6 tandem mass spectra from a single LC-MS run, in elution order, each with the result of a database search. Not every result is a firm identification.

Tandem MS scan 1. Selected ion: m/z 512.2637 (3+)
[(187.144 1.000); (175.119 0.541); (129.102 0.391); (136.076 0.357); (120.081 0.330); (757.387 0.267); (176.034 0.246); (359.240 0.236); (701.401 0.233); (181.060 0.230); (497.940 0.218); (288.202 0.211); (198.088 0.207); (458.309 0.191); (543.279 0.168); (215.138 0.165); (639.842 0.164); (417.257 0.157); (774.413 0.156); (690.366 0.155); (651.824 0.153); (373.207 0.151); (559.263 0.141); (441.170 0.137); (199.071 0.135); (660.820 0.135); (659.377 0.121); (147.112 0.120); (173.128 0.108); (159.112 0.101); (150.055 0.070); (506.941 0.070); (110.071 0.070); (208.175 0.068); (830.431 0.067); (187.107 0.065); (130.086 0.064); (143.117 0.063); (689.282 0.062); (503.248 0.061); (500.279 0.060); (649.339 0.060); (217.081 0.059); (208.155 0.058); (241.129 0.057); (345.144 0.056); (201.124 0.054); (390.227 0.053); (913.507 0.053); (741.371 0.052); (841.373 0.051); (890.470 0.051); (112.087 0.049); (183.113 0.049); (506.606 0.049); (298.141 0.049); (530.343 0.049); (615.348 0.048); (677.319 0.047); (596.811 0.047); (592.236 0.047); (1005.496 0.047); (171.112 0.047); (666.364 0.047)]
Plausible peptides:
  TIESVDFQKNPEK: 0.99
Elemental formula: C67H107N17O24 | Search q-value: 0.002
Marked peaks: 147.112 y1; 373.207 y3; 187.107 y3++; 615.348 y5; 890.470 y7; 1005.496 y8; 503.248 y8++; 660.820 y11++; 215.138 b2; 129.102 y1-H2O; 130.086 y1-NH3; 651.824 y11-H2O++; 187.144 a2; 120.081 immonium F

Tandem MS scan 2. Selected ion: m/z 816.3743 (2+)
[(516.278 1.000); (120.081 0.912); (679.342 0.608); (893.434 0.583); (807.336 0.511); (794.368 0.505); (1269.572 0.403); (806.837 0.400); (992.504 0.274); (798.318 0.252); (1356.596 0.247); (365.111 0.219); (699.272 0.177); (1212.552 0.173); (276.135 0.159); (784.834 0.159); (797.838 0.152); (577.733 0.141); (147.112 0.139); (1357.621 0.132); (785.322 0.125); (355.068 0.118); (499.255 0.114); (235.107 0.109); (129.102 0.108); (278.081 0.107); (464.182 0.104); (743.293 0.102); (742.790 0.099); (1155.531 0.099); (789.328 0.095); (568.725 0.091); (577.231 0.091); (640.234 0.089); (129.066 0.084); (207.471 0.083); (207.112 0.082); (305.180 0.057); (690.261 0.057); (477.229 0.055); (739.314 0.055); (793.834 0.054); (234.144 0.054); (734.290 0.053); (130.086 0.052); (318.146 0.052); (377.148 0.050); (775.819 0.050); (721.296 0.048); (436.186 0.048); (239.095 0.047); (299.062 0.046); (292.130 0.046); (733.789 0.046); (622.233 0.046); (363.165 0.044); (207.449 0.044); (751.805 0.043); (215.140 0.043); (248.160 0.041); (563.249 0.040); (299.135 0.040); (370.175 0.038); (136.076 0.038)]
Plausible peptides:
  AGFSGGM[+31.9898]VVDYPNSAK: 0.90
Elemental formula: C70H106N18O25S | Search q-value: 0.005
Marked peaks: 147.112 y1; 305.180 y3; 516.278 y5; 679.342 y6; 794.368 y7; 893.434 y8; 992.504 y9; 1155.531 y10; 1212.552 y11; 1269.572 y12; 1356.596 y13; 129.066 b2; 276.135 b3; 363.165 b4; 640.234 b7; 739.314 b8; 129.102 y1-H2O; 130.086 y1-NH3; 499.255 y5-NH3; 622.233 b7-H2O; 721.296 b8-H2O; 207.112 int. FS-CO; 235.107 int. FS; 278.081 int. GGM[+31.9898]; 292.130 int. GFS; 299.135 int. PNS; 365.111 int. SGGM[+31.9898]; 377.148 int. GGM[+31.9898]V; 120.081 immonium F; 136.076 immonium Y

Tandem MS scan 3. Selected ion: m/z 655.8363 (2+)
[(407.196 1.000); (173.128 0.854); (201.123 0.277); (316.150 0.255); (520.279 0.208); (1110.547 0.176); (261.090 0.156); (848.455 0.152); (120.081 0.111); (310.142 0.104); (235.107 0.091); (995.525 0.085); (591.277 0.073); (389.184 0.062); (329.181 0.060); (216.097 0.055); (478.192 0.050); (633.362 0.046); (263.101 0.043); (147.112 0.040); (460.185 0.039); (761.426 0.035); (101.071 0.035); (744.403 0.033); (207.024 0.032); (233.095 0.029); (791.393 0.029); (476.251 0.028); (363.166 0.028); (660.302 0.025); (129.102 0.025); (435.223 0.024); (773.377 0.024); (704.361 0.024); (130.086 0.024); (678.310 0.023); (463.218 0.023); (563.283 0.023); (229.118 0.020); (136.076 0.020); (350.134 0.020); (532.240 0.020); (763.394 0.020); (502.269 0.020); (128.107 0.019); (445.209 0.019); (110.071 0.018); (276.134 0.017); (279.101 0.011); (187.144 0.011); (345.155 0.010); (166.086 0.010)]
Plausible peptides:
  ANYLESILPM[+31.9898]K: 0.30
  ANYLESILM[+31.9898]PK: 0.25
Two adjacent residues could be the other way round.
Marked peaks, taking the likeliest candidate: 147.112 y1; 310.142 y2; 407.196 y3; 520.279 y4; 633.362 y5; 591.277 b5; 678.310 b6; 791.393 b7; 129.102 y1-H2O; 130.086 y1-NH3; 389.184 y3-H2O; 502.269 y4-H2O; 445.209 b4-NH3; 660.302 b6-H2O; 773.377 b7-H2O; 563.283 a5; 763.394 a7; 136.076 immonium Y

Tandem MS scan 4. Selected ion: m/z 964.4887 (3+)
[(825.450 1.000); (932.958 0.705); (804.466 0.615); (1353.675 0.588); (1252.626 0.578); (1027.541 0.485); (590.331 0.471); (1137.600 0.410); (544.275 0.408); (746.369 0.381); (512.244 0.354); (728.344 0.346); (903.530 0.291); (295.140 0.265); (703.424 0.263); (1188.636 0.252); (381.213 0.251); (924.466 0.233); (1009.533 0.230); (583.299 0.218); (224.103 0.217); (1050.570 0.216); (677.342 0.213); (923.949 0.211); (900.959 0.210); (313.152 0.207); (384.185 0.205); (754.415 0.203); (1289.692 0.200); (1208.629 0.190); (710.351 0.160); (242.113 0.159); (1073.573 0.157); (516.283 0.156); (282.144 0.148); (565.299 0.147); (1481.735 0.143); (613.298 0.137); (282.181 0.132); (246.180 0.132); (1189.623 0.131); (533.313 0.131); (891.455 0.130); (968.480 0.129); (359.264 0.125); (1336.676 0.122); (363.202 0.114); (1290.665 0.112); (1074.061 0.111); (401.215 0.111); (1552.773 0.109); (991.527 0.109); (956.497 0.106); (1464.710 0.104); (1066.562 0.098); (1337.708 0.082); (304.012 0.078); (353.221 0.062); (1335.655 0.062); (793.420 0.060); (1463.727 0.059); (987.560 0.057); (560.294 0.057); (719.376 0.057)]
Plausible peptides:
  IAPAC[+57.0215]AIMISTYEFGKAFFQKQNVR via the M+1 peak: 0.65
Marked peaks: 516.283 y4; 1066.562 y8; 1137.600 y9; 1189.623 y20++; 1353.675 y23++; 282.181 b3; 353.221 b4

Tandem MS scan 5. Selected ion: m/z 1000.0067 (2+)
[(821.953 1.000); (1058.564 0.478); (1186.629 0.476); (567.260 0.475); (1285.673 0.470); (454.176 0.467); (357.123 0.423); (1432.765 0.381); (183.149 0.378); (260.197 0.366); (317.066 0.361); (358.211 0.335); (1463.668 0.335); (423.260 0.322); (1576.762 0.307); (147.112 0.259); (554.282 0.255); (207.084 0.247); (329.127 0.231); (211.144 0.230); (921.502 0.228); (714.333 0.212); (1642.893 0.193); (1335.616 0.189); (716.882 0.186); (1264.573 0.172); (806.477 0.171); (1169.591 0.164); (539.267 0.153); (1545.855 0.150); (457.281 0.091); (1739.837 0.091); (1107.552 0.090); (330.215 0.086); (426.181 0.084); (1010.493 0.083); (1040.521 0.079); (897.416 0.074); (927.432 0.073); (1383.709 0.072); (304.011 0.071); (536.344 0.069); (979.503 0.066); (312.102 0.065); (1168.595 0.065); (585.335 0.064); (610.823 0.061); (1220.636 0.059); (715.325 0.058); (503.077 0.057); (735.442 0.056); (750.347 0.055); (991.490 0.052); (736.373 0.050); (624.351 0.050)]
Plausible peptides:
  C[+57.0215]N[-17.0265]VPLFVQHDAAQLYLK: 0.75
Marked peaks: 147.112 y1; 260.197 y2; 423.260 y3; 536.344 y4; 735.442 y6; 806.477 y7; 921.502 y8; 1058.564 y9; 1186.629 y10; 1432.765 y12; 716.882 y12++; 1545.855 y13; 1642.893 y14; 821.953 y14++; 357.123 b3; 454.176 b4; 567.260 b5; 714.333 b6; 1264.573 b11; 1335.616 b12; 1463.668 b13; 1576.762 b14; 1739.837 b15; 1169.591 y10-NH3; 329.127 a3; 426.181 a4; 539.267 a5; 991.490 p-NH3++; 183.149 int. PL-CO; 211.144 int. PL; 358.211 int. PLF; 457.281 int. VPLF

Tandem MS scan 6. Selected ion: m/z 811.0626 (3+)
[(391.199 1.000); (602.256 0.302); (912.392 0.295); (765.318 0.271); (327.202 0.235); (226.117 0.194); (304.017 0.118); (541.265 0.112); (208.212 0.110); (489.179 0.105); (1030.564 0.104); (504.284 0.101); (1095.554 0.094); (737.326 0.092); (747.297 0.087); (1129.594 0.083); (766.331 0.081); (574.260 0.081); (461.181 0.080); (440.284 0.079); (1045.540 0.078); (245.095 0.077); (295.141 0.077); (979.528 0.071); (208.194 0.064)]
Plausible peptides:
  IC[+47.9847]HSLYFPQSLDFSQILPM[+15.9949]K: 0.35
Marked peaks: 391.199 y3; 504.284 y4; 979.528 y8; 489.179 b4; 245.095 b4++; 602.256 b5; 765.318 b6; 912.392 b7; 327.202 y3-CH4SO; 440.284 y4-CH4SO; 461.181 a4; 737.326 a6; 226.117 int. PQ; 541.265 int. PQSLD

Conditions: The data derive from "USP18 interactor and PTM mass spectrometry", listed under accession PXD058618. The sample under study is from Homo sapiens. Recorded for this sample: strain: HEK293T; material: cells (immunoprecipitate gel band); extract: anti-FLAG immunoprecipitation. The peptides result from digestion with trypsin. Instrument used: Q Exactive HF. Fragmentation used: HCD.